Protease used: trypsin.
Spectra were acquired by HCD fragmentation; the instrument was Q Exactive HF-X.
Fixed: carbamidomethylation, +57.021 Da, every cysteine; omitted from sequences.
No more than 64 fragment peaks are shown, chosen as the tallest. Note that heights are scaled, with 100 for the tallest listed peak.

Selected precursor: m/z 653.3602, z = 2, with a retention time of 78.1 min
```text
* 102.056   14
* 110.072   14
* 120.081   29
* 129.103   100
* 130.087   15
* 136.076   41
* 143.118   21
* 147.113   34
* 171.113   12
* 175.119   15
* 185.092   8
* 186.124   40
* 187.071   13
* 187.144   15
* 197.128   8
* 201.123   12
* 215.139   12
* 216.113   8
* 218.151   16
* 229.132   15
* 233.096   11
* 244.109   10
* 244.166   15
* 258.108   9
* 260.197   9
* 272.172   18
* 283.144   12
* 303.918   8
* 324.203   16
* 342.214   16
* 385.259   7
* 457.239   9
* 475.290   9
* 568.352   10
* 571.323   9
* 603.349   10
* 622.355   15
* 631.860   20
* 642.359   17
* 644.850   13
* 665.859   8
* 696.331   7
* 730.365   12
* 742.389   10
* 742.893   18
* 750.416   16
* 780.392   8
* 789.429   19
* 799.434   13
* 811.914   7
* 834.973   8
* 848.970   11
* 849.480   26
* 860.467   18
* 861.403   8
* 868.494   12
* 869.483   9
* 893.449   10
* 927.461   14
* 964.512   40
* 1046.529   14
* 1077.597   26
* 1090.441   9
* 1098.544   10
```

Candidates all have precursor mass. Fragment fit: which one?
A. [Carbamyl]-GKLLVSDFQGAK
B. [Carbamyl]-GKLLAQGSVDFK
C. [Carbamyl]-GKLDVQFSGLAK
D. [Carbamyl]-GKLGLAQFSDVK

Choice C, [Carbamyl]-GKLDVQFSGLAK.

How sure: 85%
Matched peaks: y1-H2O+ = 129.103, y9+ = 964.512, y1+ = 147.113, immonium F = 120.081, y10+ = 1077.597, y8+ = 849.480, y7+ = 750.416, b3+ = 342.214, y2+ = 218.151, b3-H2O+ = 324.203, y6+ = 622.355, y1-NH3+ = 130.087, b2+ = 229.132, p-NH3++ = 644.850, y2-NH3+ = 201.123, y11++ = 603.349, b4+ = 457.239, y5+ = 475.290